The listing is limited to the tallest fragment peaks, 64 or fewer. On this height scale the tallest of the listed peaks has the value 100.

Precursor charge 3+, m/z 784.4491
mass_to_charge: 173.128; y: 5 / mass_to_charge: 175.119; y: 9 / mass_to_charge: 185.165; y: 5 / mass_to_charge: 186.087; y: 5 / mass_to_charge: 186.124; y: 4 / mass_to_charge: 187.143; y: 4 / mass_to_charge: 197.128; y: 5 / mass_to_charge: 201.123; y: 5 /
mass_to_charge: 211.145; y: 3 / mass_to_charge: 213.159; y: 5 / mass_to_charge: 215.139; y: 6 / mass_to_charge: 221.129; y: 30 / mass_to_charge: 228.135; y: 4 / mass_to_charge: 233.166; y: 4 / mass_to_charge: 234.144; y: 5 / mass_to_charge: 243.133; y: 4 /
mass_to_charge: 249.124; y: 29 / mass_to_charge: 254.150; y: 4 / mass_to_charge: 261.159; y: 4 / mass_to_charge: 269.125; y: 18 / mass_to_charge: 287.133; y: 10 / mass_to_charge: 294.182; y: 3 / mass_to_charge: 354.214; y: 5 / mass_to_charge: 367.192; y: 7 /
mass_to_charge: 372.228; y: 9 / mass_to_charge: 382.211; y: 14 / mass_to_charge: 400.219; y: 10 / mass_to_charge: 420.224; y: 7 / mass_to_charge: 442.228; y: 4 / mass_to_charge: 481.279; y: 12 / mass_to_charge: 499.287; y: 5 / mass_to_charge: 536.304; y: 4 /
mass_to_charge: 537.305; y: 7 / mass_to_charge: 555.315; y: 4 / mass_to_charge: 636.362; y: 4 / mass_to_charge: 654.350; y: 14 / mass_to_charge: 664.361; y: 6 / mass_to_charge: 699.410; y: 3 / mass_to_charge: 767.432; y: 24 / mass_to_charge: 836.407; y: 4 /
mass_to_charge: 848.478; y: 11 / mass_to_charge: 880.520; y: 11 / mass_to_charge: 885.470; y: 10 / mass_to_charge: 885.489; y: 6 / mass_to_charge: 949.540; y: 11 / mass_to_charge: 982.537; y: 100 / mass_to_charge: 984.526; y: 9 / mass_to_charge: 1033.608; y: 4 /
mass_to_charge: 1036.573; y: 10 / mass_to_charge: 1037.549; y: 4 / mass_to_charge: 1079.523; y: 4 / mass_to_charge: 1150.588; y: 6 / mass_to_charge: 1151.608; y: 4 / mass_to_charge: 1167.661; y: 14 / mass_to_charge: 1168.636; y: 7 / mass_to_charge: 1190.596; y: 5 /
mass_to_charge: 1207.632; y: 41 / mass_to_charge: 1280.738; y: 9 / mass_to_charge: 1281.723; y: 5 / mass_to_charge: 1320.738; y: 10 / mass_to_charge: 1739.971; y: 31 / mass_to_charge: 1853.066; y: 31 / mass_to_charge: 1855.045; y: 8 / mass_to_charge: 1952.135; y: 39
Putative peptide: AGGTIVITASSILGKPPPTAVWSK
Chance of being right: 90%
PTMs: none | Calculated mass: 2350.3260 Da | Error: -0.2 ppm | Bonds covered: 11 of 23 | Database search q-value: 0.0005 | Protein's organism: Danio rerio | Measured neutral mass: 2350.325 Da | Order not shown by the fragments: A1-G3, T8-I12, G14-K15, P17-V21, S23-K24
Fragment assignments:
internal-SI-CO 173.13
internal-IV-CO 185.17
b3 186.09
internal-GK 186.12
internal-TI-CO 187.14
internal-TI-H2O 197.13
internal-SI 201.12
internal-IV 213.16
internal-TI 215.14
y2 234.14
b4-H2O 269.13
b4 287.13
b5-H2O 382.21
b5 400.22
y3 420.22
b6-H2O 481.28
b6 499.29
y8 885.49
y9 982.54
y11 1167.66
y12 1280.74
y17 1739.97
y18 1853.07
y19 1952.14

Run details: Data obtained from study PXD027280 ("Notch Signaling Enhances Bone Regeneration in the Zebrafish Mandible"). Species of origin: Danio rerio. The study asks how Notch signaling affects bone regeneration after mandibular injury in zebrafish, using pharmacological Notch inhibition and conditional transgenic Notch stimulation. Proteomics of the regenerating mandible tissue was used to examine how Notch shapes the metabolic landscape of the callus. Conditions of this sample: material: regenerating mandible tissue. The proteins underwent trypsin digestion. Acquisition instrument: Q Exactive HF. These are deconvoluted peaks, so an ion of higher charge, the precursor included, can appear at its 1+ m/z.